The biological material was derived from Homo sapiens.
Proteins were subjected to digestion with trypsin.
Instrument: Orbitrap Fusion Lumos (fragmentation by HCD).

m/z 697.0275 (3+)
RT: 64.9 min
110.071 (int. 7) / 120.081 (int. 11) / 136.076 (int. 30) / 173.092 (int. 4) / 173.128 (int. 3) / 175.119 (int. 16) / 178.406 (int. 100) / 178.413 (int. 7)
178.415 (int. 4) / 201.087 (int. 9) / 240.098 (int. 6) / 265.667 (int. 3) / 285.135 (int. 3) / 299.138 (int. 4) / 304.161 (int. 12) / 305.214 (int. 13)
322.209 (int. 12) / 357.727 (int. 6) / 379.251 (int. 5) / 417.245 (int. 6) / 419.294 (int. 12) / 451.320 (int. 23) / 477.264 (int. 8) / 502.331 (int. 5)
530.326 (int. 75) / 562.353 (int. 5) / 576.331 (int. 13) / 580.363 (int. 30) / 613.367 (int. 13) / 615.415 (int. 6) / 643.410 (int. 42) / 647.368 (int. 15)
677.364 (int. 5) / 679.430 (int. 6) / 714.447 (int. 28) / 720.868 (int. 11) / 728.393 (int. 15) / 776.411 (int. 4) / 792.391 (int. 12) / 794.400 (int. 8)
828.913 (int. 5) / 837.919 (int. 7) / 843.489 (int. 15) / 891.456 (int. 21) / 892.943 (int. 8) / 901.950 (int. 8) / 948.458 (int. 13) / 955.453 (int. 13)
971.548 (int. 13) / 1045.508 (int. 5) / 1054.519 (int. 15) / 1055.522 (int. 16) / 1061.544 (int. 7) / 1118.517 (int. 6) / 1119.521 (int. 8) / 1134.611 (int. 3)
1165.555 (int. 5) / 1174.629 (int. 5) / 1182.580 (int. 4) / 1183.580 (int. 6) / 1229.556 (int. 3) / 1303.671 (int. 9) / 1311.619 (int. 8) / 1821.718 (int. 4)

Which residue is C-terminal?
R (arginine).

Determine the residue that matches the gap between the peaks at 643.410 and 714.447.
A difference of 71.037 is observed; it matches alanine (A), residue mass 71.037.

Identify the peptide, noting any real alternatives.
  (tmtpro)-PQLAEQYYDM(ox)LIER: high, 99%

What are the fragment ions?
136.076 immonium Y
175.119 y1
265.667 y4(2+)
304.161 y2
305.214 cleaved tag
417.245 y3
502.331 a2
530.326 b2
613.367 y5-CH4SO
615.415 a3
643.410 b3
677.364 y5
714.447 b4
728.393 y6-CH4SO
792.391 y6
843.489 b5
891.456 y7-CH4SO
955.453 y7
971.548 b6
1054.519 y8-CH4SO
1055.522 y8-CH4SO isotope
1118.517 y8
1119.521 y8 isotope
1134.611 b7
1182.580 y9-CH4SO
1183.580 y9-CH4SO isotope
1229.556 y9-NH3
1311.619 y10-CH4SO